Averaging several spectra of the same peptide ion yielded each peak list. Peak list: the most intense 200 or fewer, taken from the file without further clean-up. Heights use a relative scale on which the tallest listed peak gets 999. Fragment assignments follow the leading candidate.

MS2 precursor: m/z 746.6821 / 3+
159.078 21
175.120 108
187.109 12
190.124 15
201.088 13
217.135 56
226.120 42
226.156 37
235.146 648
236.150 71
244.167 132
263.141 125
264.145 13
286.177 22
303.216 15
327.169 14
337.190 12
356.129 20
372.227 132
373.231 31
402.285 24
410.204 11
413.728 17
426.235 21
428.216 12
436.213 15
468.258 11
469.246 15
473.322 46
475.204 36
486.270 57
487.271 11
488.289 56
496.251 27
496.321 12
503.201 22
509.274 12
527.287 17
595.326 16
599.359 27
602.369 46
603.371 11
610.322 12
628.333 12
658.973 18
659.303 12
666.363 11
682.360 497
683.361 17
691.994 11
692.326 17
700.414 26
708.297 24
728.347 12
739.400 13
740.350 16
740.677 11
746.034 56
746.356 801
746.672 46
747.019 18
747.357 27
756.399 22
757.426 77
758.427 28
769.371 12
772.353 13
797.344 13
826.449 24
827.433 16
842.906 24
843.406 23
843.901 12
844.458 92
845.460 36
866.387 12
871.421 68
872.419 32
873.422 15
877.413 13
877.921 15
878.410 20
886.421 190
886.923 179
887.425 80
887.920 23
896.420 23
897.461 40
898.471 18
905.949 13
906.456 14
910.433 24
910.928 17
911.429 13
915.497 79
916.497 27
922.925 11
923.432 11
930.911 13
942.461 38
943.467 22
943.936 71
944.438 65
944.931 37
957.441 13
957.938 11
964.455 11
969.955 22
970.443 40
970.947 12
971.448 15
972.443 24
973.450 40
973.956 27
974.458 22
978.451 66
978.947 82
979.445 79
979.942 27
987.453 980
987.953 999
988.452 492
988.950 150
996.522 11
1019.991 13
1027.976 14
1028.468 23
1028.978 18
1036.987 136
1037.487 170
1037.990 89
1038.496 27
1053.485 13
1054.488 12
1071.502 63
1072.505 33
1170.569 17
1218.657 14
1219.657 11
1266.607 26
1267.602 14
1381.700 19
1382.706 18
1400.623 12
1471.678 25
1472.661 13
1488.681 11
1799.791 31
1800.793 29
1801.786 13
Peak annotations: y1 at 175.120, y2 at 303.216, y3 at 402.285, y4 at 473.322, y5 at 602.369, y12++ at 692.326, y17+++ at 659.303, b2 at 263.141, b8 at 970.443, a2 at 235.146, a2 isotope at 236.150, b2 isotope at 264.145, y5 isotope at 603.371, b8 isotope at 971.448
Proposed sequence: YVSDSFRDCFALECEAVKR
Match probability: 90%
Elemental formula: C97H148N26O31S2 | Calculated mass: 2237.0245 Da | Backbone bonds with an ion: 8 of 18 | Protein: Phosphoenolpyruvate synthase (ppsA, P23538) | Location: 613-631

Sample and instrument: The sample material stems from Escherichia coli. Method used for fragmentation: HCD.